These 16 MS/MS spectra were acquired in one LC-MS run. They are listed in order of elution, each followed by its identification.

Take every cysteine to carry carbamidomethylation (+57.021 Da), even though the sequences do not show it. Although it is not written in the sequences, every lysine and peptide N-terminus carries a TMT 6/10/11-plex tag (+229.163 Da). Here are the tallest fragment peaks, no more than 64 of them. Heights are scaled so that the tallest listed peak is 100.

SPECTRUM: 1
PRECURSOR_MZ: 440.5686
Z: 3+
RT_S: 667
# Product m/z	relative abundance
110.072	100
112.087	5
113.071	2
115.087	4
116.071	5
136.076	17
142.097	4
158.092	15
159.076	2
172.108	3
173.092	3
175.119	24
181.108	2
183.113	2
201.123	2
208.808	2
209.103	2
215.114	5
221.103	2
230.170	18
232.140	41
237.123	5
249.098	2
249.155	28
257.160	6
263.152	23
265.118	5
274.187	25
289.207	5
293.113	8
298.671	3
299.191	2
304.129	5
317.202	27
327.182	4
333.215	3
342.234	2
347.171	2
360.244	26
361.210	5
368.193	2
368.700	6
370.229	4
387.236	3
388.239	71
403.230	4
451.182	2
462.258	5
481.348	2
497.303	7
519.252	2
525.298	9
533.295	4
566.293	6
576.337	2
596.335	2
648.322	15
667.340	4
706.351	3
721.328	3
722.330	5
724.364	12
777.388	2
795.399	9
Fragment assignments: {"imm. H": 110.072, "imm. R-NH3": 112.087, "imm. Y": 136.076, "y1-NH3": 158.092, "int. GT": 159.076, "y1": 175.119, "int. AH-CO": 181.108, "int. AH": 209.103, "cleaved tag": 230.170, "int. TY-CO": 237.123, "y2-NH3": 257.160, "b3(2+)": 263.152, "int. TY": 265.118, "y2": 274.187, "a1": 289.207, "int. YE": 293.113, "b4(2+)": 298.671, "b1": 317.202, "b5(2+)": 327.182, "a2": 360.244, "b6-H2O(2+)": 368.700, "b2-H2O": 370.229, "b2": 388.239, "y3": 403.230, "int. GTYE": 451.182, "a3": 497.303, "b3": 525.298, "y4": 566.293, "b4": 596.335, "y5": 667.340, "y6-H2O": 706.351, "y6": 724.364, "y7-H2O": 777.388, "y7": 795.399}
Top candidate: SAHAGTYEVR (near certain, 99%)

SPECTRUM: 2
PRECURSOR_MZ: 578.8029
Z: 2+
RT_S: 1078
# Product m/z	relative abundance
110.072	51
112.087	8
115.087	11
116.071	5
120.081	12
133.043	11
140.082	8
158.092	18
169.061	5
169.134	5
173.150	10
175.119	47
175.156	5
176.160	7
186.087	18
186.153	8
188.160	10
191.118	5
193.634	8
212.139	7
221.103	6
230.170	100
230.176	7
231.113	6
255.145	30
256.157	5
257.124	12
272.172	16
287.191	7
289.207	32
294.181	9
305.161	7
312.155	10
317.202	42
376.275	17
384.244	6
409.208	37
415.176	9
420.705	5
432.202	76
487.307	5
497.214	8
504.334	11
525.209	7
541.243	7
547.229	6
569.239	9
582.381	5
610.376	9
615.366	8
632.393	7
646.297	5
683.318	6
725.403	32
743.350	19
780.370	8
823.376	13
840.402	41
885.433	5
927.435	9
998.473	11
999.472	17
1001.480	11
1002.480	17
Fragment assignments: {"imm. R-NH3": 112.087, "imm. C(cam)": 133.043, "y1-NH3": 158.092, "y1": 175.119, "cleaved tag": 230.170, "y2-NH3": 255.145, "y2": 272.172, "a1": 289.207, "int. PPV": 294.181, "int. PVD": 312.155, "b1": 317.202, "int. PPVD": 409.208, "y3-NH3": 415.176, "y7(2+)": 420.705, "y3": 432.202, "y4": 547.229, "int. PPVDC": 569.239, "a4": 582.381, "b4": 610.376, "y5": 646.297, "b5": 725.403, "y6": 743.350, "y7-NH3": 823.376, "y7": 840.402, "b6": 885.433}
Top candidate: SPPVDCPR (near certain, 99%)

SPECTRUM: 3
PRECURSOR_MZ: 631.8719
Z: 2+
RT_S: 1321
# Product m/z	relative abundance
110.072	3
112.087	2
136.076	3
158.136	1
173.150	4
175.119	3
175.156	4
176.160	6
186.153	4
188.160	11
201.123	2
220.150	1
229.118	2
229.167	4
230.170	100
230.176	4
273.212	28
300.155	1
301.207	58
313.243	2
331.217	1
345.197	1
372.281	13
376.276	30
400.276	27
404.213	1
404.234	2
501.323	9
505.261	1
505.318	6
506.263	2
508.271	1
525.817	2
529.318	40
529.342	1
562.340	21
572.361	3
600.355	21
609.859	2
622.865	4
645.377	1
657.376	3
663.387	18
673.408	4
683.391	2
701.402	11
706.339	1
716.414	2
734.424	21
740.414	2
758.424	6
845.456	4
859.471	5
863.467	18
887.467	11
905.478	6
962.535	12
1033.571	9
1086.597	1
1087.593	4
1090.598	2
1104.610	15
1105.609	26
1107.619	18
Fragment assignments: {"int. VE-CO": 201.123, "int. VE": 229.118, "cleaved tag": 230.170, "a1": 273.212, "int. VEA": 300.155, "b1": 301.207, "a2": 372.281, "y1": 376.276, "b2": 400.276, "a3": 501.323, "y2": 505.318, "b3": 529.318, "y3": 562.340, "a4": 572.361, "b4": 600.355, "parent-H2O(2+)": 622.865, "y4-H2O": 645.377, "y4": 663.387, "a5": 673.408, "b5-H2O": 683.391, "b5": 701.402, "y5-H2O": 716.414, "y5": 734.424, "b6-H2O": 740.414, "b6": 758.424, "y6-H2O": 845.456, "a7": 859.471, "y6": 863.467, "b7": 887.467, "y7": 962.535}
Top candidate: AVEATGEK (near certain, 99%)

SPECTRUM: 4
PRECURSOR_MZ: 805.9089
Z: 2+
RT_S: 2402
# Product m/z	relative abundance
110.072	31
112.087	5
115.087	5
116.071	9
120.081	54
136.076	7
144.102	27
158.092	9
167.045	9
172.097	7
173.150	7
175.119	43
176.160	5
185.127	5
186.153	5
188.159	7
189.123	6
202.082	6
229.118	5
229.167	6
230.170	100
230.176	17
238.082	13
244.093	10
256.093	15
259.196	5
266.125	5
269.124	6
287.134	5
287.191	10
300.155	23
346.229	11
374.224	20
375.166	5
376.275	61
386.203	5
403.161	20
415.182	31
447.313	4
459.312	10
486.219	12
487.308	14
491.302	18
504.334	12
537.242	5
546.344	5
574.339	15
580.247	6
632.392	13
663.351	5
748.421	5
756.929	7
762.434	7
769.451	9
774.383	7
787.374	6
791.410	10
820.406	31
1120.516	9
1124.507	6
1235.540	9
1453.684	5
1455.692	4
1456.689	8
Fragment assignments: {"cleaved tag": 230.170, "a1": 259.196, "b1": 287.191, "a2": 346.229, "b2": 374.224, "y1": 376.275, "a3": 459.312, "b3": 487.308, "y2": 491.302, "a4": 546.344, "b4": 574.339, "y4": 663.351, "y5-NH3": 774.383, "y5": 791.410, "b6": 820.406, "b9": 1120.516, "y8": 1124.507, "b10": 1235.540}
Top candidate: GSLSMDQGDDK (near certain, 99%)

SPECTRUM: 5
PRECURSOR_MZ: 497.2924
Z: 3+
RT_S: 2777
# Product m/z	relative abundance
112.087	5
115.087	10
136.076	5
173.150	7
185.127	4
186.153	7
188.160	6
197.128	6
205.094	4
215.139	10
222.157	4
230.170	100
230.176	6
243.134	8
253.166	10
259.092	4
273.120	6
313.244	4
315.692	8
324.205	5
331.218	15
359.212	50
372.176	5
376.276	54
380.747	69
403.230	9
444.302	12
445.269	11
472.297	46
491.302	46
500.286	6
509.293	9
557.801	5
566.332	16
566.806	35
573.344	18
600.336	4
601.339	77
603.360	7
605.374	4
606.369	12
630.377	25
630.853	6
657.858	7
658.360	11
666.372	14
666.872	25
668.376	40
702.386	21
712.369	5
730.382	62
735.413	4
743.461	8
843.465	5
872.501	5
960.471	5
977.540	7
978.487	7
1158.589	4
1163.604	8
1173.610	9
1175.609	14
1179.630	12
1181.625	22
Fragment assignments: {"imm. R-NH3": 112.087, "int. LE-CO": 215.139, "cleaved tag": 230.170, "int. LE": 243.134, "int. EE": 259.092, "y3-NH3(2+)": 315.692, "y3(2+)": 324.205, "a1": 331.218, "b1": 359.212, "int. LEE": 372.176, "y1": 376.276, "y4(2+)": 380.747, "a2": 444.302, "y5(2+)": 445.269, "b2": 472.297, "y2": 491.302, "b6(2+)": 500.286, "b7(2+)": 557.801, "y7(2+)": 566.332, "a3": 573.344, "b3": 601.339, "y3-NH3": 630.377, "a4": 702.386, "b4-H2O": 712.369, "b4": 730.382, "y4-NH3": 743.461, "b5": 843.465, "y5-NH3": 872.501}
Top candidate: ELEELRDK (near certain, 99%)

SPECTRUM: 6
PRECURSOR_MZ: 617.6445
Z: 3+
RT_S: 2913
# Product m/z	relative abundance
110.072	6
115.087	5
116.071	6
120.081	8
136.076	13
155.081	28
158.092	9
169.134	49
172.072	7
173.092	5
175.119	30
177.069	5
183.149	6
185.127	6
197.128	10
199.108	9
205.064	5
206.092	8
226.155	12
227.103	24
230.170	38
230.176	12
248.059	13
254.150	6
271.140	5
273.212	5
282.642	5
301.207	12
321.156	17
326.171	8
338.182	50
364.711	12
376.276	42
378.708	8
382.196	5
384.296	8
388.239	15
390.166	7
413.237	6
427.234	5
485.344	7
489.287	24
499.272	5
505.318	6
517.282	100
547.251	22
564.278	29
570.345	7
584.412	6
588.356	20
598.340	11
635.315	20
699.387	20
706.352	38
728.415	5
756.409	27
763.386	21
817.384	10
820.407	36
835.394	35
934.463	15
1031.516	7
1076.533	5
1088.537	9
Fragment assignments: {"imm. Y": 136.076, "int. GP": 155.081, "y1-NH3": 158.092, "int. PV-CO": 169.134, "y1": 175.119, "int. M[Oxidation]G-CO": 177.069, "int. PV": 197.128, "int. PE-CO": 199.108, "int. M[Oxidation]G": 205.064, "int. PE": 227.103, "cleaved tag": 230.170, "int. GPV": 254.150, "a1": 273.212, "y4(2+)": 282.642, "b1": 301.207, "y2-NH3": 321.156, "int. PVE": 326.171, "y2": 338.182, "b2": 388.239, "int. PEY": 390.166, "a3": 489.287, "b3-H2O": 499.272, "b3": 517.282, "y4-NH3": 547.251, "y4": 564.278, "b4-H2O": 598.340, "y5": 635.315, "b5-CH4SO": 699.387, "y6": 706.352, "b6-CH4SO": 756.409, "b5": 763.386, "y7-H2O": 817.384, "b6": 820.407, "y7": 835.394, "y8": 934.463, "y9": 1031.516, "y10": 1088.537}
Top candidate: ASEVM[Oxidation]GPVEAAPEYR (near certain, 99%)

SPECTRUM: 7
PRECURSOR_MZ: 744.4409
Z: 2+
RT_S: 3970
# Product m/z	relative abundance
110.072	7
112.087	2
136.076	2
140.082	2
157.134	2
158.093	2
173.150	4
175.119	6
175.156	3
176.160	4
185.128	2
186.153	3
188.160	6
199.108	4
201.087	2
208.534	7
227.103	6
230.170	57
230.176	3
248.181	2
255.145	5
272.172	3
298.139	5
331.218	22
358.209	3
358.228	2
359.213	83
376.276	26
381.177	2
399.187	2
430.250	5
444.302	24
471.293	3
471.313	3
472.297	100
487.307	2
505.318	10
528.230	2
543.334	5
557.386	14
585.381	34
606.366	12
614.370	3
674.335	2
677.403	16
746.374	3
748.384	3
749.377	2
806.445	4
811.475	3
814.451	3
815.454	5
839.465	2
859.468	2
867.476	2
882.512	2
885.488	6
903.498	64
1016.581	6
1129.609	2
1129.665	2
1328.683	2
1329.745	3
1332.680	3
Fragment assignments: {"int. PE-CO": 199.108, "int. EA": 201.087, "int. PE": 227.103, "cleaved tag": 230.170, "int. PEA": 298.139, "a1": 331.218, "b1": 359.213, "y1": 376.276, "int. PEAT": 399.187, "a2": 444.302, "b2": 472.297, "y2-H2O": 487.307, "y2": 505.318, "int. PEATE": 528.230, "a3": 557.386, "b3": 585.381, "y3": 606.366, "y4": 677.403, "y5": 806.445, "b5": 811.475, "b6": 882.512, "y6-H2O": 885.488, "y6": 903.498, "y7": 1016.581, "y8": 1129.665}
Top candidate: ELIPEATEK (near certain, 99%)

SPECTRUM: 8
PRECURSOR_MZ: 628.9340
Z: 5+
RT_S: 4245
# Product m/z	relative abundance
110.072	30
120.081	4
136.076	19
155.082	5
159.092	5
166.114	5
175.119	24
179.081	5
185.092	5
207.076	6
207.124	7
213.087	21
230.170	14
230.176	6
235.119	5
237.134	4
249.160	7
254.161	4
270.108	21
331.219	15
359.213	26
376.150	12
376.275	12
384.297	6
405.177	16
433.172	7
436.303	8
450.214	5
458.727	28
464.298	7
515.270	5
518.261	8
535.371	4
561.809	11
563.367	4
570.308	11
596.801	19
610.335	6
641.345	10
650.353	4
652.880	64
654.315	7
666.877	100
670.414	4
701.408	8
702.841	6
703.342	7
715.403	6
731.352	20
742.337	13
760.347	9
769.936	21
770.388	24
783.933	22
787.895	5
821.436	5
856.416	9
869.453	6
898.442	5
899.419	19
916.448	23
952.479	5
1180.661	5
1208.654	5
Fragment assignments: {"imm. H": 110.072, "imm. Y": 136.076, "int. GP": 155.082, "y2(2+)": 166.114, "y1": 175.119, "int. PD-CO": 185.092, "int. PH-CO": 207.124, "int. PD": 213.087, "cleaved tag": 230.170, "int. PH": 235.119, "int. PR": 254.161, "int. GPD": 270.108, "y2": 331.219, "b1": 359.213, "int. PDY": 376.150, "int. GPDY": 433.172, "y7-NH3(2+)": 450.214, "y7(2+)": 458.727, "int. PRPI": 464.298, "y8(2+)": 515.270, "b8(2+)": 561.809, "b3": 570.308, "y9(2+)": 596.801, "b9(2+)": 610.335, "b4": 641.345, "b16(3+)": 650.353, "y10(2+)": 654.315, "b10(2+)": 666.877, "y11(2+)": 702.841, "y11(2+) M+1": 703.342, "b11(2+)": 715.403, "y12(2+)": 731.352, "int. PTEEER": 742.337, "b5": 770.388, "b12(2+)": 783.933, "y13(2+)": 787.895, "y14(2+)": 856.416, "b6": 869.453, "y7-H2O": 898.442, "y7-NH3": 899.419, "y7": 916.448, "y16-H2O(2+)": 952.479}
Top candidate: EPNAEVPRPIPHIGPDYIPTEEERR (near certain, 99%)

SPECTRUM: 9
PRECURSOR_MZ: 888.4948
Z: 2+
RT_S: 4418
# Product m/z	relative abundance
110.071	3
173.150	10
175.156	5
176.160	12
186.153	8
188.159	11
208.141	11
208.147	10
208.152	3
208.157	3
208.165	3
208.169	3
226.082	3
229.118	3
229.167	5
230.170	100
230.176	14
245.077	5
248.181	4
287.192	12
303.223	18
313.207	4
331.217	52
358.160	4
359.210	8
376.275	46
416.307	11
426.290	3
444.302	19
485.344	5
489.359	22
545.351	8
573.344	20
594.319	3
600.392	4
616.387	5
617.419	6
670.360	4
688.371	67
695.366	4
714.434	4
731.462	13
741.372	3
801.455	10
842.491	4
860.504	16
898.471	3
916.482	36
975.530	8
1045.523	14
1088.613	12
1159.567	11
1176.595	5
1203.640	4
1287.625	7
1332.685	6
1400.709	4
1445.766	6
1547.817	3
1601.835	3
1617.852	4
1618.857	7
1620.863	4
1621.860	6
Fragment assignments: {"int. DL": 229.118, "cleaved tag": 230.170, "int. ED": 245.077, "a1": 303.223, "b1": 331.217, "int. IED": 358.160, "y1": 376.275, "a2": 416.307, "b2-H2O": 426.290, "b2": 444.302, "y2": 489.359, "a3": 545.351, "b3": 573.344, "y3-NH3": 600.392, "y3": 617.419, "b4-H2O": 670.360, "b4": 688.371, "y4-NH3": 714.434, "y4": 731.462, "b5": 801.455, "y5-H2O": 842.491, "y5": 860.504, "b6-H2O": 898.471, "b6": 916.482, "y6": 975.530, "b7": 1045.523, "y7": 1088.613, "b8": 1159.567, "y8": 1203.640, "b9": 1287.625, "y9": 1332.685, "b10": 1400.709, "y10": 1445.766}
Top candidate: TIEDLDENQLK (near certain, 99%)

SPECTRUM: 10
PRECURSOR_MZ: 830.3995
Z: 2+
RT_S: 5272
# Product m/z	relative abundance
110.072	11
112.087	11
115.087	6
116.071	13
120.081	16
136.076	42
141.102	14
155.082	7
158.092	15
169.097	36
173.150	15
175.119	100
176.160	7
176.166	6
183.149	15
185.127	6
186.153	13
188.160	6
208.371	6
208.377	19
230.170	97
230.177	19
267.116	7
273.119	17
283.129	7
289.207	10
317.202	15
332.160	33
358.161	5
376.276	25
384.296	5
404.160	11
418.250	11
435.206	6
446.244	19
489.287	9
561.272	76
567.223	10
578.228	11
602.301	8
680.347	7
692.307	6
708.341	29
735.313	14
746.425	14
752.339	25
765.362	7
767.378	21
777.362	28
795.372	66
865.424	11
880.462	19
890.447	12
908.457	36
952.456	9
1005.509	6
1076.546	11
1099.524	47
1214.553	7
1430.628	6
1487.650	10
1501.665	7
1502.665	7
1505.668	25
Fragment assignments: {"imm. R-NH3": 112.087, "imm. F": 120.081, "imm. Y": 136.076, "int. PA-CO": 141.102, "y1-NH3": 158.092, "int. PA": 169.097, "y1": 175.119, "cleaved tag": 230.170, "y2-NH3": 273.119, "a1": 289.207, "b1": 317.202, "int. PAY": 332.160, "y3-NH3": 404.160, "a2": 418.250, "b2": 446.244, "b3": 561.272, "y4-NH3": 567.223, "int. PAYMD": 578.228, "a4": 680.347, "b4": 708.341, "y6-NH3": 735.313, "y6": 752.339, "a5": 767.378, "b5-H2O": 777.362, "b5": 795.372, "y7": 865.424, "a6": 880.462, "b6-H2O": 890.447, "b6": 908.457, "y8": 952.456, "b7": 1005.509, "b8": 1076.546, "y9": 1099.524, "y10": 1214.553}
Top candidate: SEDFSLPAYMDR (near certain, 99%)

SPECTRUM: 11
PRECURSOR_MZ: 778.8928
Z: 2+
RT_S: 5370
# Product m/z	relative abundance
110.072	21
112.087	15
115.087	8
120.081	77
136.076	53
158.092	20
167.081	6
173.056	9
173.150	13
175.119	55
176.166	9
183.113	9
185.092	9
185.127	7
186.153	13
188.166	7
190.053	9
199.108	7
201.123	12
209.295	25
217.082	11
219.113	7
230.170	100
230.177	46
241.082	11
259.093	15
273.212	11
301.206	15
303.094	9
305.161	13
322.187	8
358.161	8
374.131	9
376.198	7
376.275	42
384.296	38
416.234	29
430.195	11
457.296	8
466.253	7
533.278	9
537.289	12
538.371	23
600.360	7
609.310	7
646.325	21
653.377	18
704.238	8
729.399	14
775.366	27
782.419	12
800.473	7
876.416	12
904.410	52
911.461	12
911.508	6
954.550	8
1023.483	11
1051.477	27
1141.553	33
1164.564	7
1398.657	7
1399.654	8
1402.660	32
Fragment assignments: {"imm. R-NH3": 112.087, "imm. F": 120.081, "y1-NH3": 158.092, "y1": 175.119, "cleaved tag": 230.170, "a1": 273.212, "b1": 301.206, "y2-NH3": 305.161, "y2": 322.187, "y3-NH3": 376.198, "b2": 416.234, "b4": 646.325, "y5": 653.377, "b5": 775.366, "y6": 782.419, "a6": 876.416, "b6": 904.410, "y7": 911.461, "y8-NH3": 1023.483, "b7": 1051.477, "y9": 1141.553, "b8": 1164.564}
Top candidate: ADTEEEFLAFR (near certain, 99%)

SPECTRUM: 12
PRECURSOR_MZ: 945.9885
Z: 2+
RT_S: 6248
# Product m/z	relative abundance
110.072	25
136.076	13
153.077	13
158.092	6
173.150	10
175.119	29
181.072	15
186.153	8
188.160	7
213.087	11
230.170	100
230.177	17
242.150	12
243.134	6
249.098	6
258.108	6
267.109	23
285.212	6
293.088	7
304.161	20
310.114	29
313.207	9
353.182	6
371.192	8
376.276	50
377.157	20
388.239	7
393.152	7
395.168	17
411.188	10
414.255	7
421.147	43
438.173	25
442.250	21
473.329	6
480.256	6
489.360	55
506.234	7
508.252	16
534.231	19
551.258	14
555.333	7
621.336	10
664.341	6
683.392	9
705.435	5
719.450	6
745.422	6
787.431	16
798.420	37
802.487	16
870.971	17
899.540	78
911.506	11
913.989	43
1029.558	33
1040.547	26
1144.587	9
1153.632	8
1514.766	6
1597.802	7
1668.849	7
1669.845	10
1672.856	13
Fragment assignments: {"y1-NH3": 158.092, "y1": 175.119, "cleaved tag": 230.170, "y2": 304.161, "b2-CH4SO": 442.250, "b3-CH4SO": 555.333, "b4-CH4SO": 683.392, "y6": 787.431, "b5-CH4SO": 798.420, "b6-CH4SO": 911.506, "parent-CH4SO(2+)": 913.989, "y8": 1029.558, "b7-CH4SO": 1040.547, "y9": 1144.587, "b8-CH4SO": 1153.632, "y12": 1514.766}
Top candidate: M[Oxidation]ELQDLELQLEER (very likely, 90%)

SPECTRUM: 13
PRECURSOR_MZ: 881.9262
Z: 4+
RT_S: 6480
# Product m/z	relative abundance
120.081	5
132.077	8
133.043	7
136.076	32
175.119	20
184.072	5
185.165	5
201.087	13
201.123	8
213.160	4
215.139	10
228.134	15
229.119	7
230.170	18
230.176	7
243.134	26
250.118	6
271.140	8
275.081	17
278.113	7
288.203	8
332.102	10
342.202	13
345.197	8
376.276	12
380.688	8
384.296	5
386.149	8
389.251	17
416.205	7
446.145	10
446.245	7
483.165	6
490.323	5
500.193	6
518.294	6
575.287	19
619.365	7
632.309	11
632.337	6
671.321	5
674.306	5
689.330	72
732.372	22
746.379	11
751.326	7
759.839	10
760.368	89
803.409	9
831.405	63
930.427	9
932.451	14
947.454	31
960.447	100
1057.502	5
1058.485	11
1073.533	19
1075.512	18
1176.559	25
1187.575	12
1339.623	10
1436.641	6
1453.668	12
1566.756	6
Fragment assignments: {"imm. C(cam)": 133.043, "imm. Y": 136.076, "y1": 175.119, "int. VI-CO": 185.165, "int. AE": 201.087, "int. EV-CO": 201.123, "int. VI": 213.160, "int. TL": 215.139, "int. IN": 228.134, "int. EV": 229.119, "cleaved tag": 230.170, "int. EI": 243.134, "int. NY-CO": 250.118, "int. NGV": 271.140, "int. NC": 275.081, "int. NY": 278.113, "y2": 288.203, "int. CNG": 332.102, "int. VIE": 342.202, "b1": 345.197, "y3": 389.251, "int. NCNG": 446.145, "b2": 446.245, "y4": 518.294, "b3": 575.287, "b4": 632.309, "y5": 632.337, "b5-H2O": 671.321, "b5": 689.330, "a6": 732.372, "y6": 746.379, "b6": 760.368, "a7": 803.409, "b7": 831.405, "y8-NH3": 930.427, "a8": 932.451, "y8": 947.454, "b8": 960.447, "y9-H2O": 1057.502, "y9-NH3": 1058.485, "b9": 1073.533, "y9": 1075.512, "y10": 1176.559, "b10": 1187.575, "y11": 1339.623, "y12-NH3": 1436.641, "y12": 1453.668, "y13": 1566.756}
Top candidate: DTEGGAAEINCNGVIEVINYTQNSNNETLR (near certain, 99%)

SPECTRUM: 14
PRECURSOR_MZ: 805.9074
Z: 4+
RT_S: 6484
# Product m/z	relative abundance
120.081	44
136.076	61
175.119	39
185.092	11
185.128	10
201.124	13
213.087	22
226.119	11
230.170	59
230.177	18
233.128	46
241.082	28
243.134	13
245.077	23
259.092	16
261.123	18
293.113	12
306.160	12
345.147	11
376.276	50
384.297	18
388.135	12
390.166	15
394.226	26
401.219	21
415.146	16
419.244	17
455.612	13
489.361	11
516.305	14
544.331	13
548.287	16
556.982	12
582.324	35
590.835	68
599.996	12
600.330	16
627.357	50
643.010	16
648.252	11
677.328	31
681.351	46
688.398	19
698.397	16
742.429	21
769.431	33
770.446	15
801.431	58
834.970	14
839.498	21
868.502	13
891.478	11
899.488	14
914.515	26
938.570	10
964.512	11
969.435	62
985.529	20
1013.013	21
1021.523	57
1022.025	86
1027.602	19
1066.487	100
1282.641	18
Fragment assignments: {"imm. F": 120.081, "imm. Y": 136.076, "y1": 175.119, "int. PD-CO": 185.092, "int. PD": 213.087, "cleaved tag": 230.170, "int. PY-CO": 233.128, "int. EE-H2O": 241.082, "int. EI": 243.134, "int. ED": 245.077, "int. EE": 259.092, "int. PY": 261.123, "int. YE": 293.113, "y2": 306.160, "int. EEE": 388.135, "int. PYE": 390.166, "b8(3+)": 394.226, "y3": 419.244, "y4": 548.287, "b12(3+)": 556.982, "b8-NH3(2+)": 582.324, "b8(2+)": 590.835, "b13(3+)": 599.996, "b13(3+) M+1": 600.330, "b14(3+)": 643.010, "int. PYEEE": 648.252, "y5": 677.328, "b15(3+)": 681.351, "b10-NH3(2+)": 688.398, "b11(2+)": 770.446, "b12(2+)": 834.970, "b13(2+)": 899.488, "y7": 969.435, "b15-NH3(2+)": 1013.013, "b15(2+)": 1021.523, "b15(2+) M+1": 1022.025, "y8": 1066.487}
Top candidate: LSRPERPDLVFEEEDLPYEEEIMR (near certain, 99%)

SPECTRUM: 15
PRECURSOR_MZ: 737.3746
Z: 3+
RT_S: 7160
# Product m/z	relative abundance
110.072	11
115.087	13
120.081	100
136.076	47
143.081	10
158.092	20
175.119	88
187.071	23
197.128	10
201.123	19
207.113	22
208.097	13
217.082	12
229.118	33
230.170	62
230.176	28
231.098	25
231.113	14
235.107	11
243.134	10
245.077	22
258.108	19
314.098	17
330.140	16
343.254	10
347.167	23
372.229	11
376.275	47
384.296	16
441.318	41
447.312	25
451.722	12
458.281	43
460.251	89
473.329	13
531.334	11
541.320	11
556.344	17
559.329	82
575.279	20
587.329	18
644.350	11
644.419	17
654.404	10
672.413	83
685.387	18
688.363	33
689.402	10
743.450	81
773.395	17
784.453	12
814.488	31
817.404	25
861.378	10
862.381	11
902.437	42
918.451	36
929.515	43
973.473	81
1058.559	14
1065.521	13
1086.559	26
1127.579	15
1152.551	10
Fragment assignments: {"int. AA-CO": 115.087, "imm. F": 120.081, "int. AA": 143.081, "y1-NH3": 158.092, "y1": 175.119, "int. AD": 187.071, "int. LD-CO": 201.123, "int. SF-CO": 207.113, "int. DT": 217.082, "int. LD": 229.118, "cleaved tag": 230.170, "int. TE": 231.098, "int. SF": 235.107, "int. EL": 243.134, "int. DE": 245.077, "int. AAD": 258.108, "y3-NH3": 330.140, "b1": 343.254, "y3": 347.167, "b2": 458.281, "y4": 460.251, "a3": 531.334, "b3-H2O": 541.320, "b3": 559.329, "y5": 575.279, "a4": 644.419, "b4-H2O": 654.404, "b4": 672.413, "y6": 688.363, "b5": 743.450, "b6": 814.488, "y7": 817.404, "y8": 918.451, "b7": 929.515, "b8": 1058.559, "y9": 1065.521, "b9-H2O": 1127.579, "y10": 1152.551}
Top candidate: IDTIAADESFTELDLGDR (near certain, 99%)

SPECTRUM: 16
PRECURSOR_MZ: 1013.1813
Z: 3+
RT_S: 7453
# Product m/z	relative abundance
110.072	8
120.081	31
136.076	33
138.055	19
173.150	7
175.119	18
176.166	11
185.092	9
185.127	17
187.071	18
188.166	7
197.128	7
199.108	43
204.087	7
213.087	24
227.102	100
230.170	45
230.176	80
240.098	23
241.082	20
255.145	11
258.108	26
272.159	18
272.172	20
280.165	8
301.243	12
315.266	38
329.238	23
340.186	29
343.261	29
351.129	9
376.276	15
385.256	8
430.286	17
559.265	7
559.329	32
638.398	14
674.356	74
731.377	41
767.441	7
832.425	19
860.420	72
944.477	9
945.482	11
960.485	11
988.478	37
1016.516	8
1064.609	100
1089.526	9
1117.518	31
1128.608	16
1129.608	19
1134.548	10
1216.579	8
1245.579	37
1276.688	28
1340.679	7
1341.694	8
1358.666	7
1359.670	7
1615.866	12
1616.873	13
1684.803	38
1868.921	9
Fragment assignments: {"y1": 175.119, "cleaved tag": 230.170, "y2-NH3": 255.145, "y2": 272.172, "a1": 301.243, "b1": 329.238, "int. IPE": 340.186, "y3": 385.256, "b2": 430.286, "b3": 559.329, "y6-CH4SO": 638.398, "b4": 674.356, "b5": 731.377, "y7-CH4SO": 767.441, "a6": 832.425, "b6": 860.420, "a7": 960.485, "b7": 988.478, "y18-H2O(2+)": 1016.516, "y10-CH4SO": 1064.609, "a8": 1089.526, "b8": 1117.518, "y10": 1128.608, "y10 M+1": 1129.608, "b9": 1245.579, "y12-CH4SO": 1276.688, "y12": 1340.679, "y12 M+1": 1341.694, "b10": 1358.666, "b10 M+1": 1359.670, "y15-CH4SO": 1615.866, "y15-CH4SO M+1": 1616.873}
Top candidate: VTEDGEQEQIPELPDPSLEM[Oxidation]GILPR (near certain, 99%)

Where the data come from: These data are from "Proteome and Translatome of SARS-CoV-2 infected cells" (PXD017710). Taxonomy: Homo sapiens. Sample details: run type: fraction series; material: cells; fraction: 2. Digested with trypsin. Instrument: Q Exactive HF, HCD.